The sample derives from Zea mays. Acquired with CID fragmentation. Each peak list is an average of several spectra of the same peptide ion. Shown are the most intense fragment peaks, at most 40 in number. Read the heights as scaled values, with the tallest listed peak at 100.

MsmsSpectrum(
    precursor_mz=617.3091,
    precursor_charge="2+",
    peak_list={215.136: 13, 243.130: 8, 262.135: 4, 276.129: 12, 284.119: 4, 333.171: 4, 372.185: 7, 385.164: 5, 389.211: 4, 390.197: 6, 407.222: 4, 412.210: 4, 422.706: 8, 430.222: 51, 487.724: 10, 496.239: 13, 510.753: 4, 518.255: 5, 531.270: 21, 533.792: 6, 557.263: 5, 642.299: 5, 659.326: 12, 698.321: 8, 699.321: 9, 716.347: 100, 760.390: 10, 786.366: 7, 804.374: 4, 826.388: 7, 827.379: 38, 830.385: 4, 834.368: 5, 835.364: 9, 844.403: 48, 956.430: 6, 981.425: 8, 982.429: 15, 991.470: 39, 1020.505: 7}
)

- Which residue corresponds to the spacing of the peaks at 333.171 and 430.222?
  It works out to 97.051, which fits proline (P) (residue mass 97.053).

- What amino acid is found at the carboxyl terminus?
  Lysine, written K.

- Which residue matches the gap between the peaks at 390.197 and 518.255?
  Between the peaks lies a gap of 128.058, matching glutamine (Q), for which the residue mass is 128.059.

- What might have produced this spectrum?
    ELFQGQTPADK | confident, 99%

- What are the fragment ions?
  y(7) at 716.347, y(4) at 430.222, y(8) at 844.403, y(9) at 991.470, y(8)-NH3 at 827.379, y(5) at 531.270, a(2) at 215.136, y(9)²⁺ at 496.239, int FQ at 276.129, y(6) at 659.326, y(9)-NH3²⁺ at 487.724, y(7)-NH3 at 699.321, b(2) at 243.130, y(8)²⁺ at 422.706, b(7)-H2O at 786.366, y(8)-H2O at 826.388, b(3)-H2O at 372.185, b(3) at 390.197, y(6)-NH3 at 642.299, b(5)-H2O at 557.263, int TPAD at 385.164, b(4) at 518.255, int LFQ at 389.211, y(3) at 333.171, b(7) at 804.374, int PAD at 284.119, y(2) at 262.135, y(4)-H2O at 412.210